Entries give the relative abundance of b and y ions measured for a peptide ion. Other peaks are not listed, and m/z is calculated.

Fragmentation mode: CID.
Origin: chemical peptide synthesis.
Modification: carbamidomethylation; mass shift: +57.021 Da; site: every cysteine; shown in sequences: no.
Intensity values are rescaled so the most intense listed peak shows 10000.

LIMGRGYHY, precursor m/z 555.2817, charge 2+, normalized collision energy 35
464.745, int 10000 "b8 2+"; 883.388, int 5557 "y7"; 442.198, int 2727 "y7 2+"; 791.423, int 2727 "b7"; 498.740, int 2122 "y8 2+"; 752.347, int 1616 "y6"; 319.140, int 1212 "y2"; 695.326, int 1212 "y5"; 227.175, int 1010 "b2"; 928.482, int 909 "b8";
182.081, int 404 "y1"; 571.338, int 404 "b5"; 539.225, int 303 "y4"; 482.203, int 202 "y3"; 628.360, int 202 "b6"; 996.472, int 202 "y8"; 376.677, int 101 "y6 2+"

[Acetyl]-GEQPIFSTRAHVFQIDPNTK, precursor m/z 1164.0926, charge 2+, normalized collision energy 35
1868.929, int 10000 "b16"; 459.256, int 6499 "y4"; 934.968, int 1899 "b16 2+"; 1365.691, int 1899 "b12"; 962.494, int 1700 "y8"; 1512.759, int 1600 "b13"; 1753.902, int 1300 "b15"; 1266.623, int 1200 "b11"; 1050.055, int 1100 "y18 2+"; 1640.818, int 1000 "b14";
986.026, int 800 "y17 2+"; 1061.563, int 700 "y9"; 1129.564, int 700 "b10"; 820.913, int 600 "b14 2+"; 1040.516, int 500 "b18 2+"; 1058.526, int 500 "b9"; 1198.621, int 500 "y10"; 1613.839, int 500 "y14"; 574.283, int 400 "y5"; 756.883, int 400 "b13 2+";
567.277, int 300 "b5"; 815.426, int 300 "y7"; 1091.040, int 300 "b19 2+"; 1760.908, int 300 "y15"; 633.815, int 200 "b11 2+"; 683.349, int 200 "b12 2+"; 687.367, int 200 "y6"; 877.455, int 200 "b15 2+"; 880.958, int 200 "y15 2+"; 1114.577, int 200 "y19 2+";
1269.659, int 200 "y11"; 1425.760, int 200 "y12"; 1526.807, int 200 "y13"; 357.140, int 100 "b3"; 454.193, int 100 "b4"; 714.346, int 100 "b6"; 983.495, int 100 "b17 2+"; 1971.045, int 100 "y17"

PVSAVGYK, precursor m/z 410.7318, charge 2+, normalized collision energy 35
624.335, int 10000 "y6"; 197.128, int 1801 "b2"; 723.404, int 1200 "y7"; 367.198, int 400 "y3"; 537.303, int 400 "y5"; 466.266, int 300 "y4"; 284.160, int 200 "b3"; 355.198, int 200 "b4"; 147.113, int 100 "y1"; 454.266, int 100 "b5";
674.351, int 100 "b7"

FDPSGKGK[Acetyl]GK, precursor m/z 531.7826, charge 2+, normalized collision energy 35
400.735, int 10000 "y8 2+"; 800.462, int 800 "y8"; 458.248, int 400 "y9 2+"; 431.261, int 300 "y4"; 616.378, int 300 "y6"; 703.410, int 300 "y7"; 263.103, int 200 "b2"; 352.208, int 200 "y7 2+"

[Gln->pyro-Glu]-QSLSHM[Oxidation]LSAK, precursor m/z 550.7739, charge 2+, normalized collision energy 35
395.200, int 10000 "y7 2+"; 565.301, int 9302 "y5"; 702.360, int 7900 "y6"; 536.246, int 7700 "b5"; 796.366, int 6401 "b7"; 305.182, int 5400 "y3"; 418.266, int 5400 "y4"; 789.392, int 5400 "y7"; 683.282, int 5298 "b6"; 351.684, int 5200 "y6 2+";
954.435, int 4399 "b9"; 451.742, int 3601 "y8 2+"; 312.155, int 3101 "b3"; 883.398, int 2900 "b8"; 477.721, int 2200 "b9 2+"; 218.150, int 1801 "y2"; 399.187, int 1801 "b4"; 442.203, int 1000 "b8 2+"; 495.258, int 1000 "y9 2+"; 283.154, int 400 "y5 2+";
902.476, int 300 "y8"; 342.145, int 200 "b6 2+"; 199.071, int 100 "b2"

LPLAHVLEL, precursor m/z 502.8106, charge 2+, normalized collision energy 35
437.263, int 10000 "b8 2+"; 446.269, int 5801 "y8 2+"; 744.477, int 5000 "b7"; 873.519, int 3401 "b8"; 631.393, int 1700 "b6"; 794.477, int 1500 "y7"; 891.530, int 900 "y8"; 261.145, int 800 "y2"; 372.742, int 600 "b7 2+"; 532.324, int 600 "b5";
211.144, int 500 "b2"; 374.229, int 500 "y3"; 681.393, int 400 "y6"; 473.297, int 300 "y4"; 610.356, int 300 "y5"; 316.200, int 200 "b6 2+"; 324.228, int 200 "b3"; 395.265, int 200 "b4"; 397.742, int 200 "y7 2+"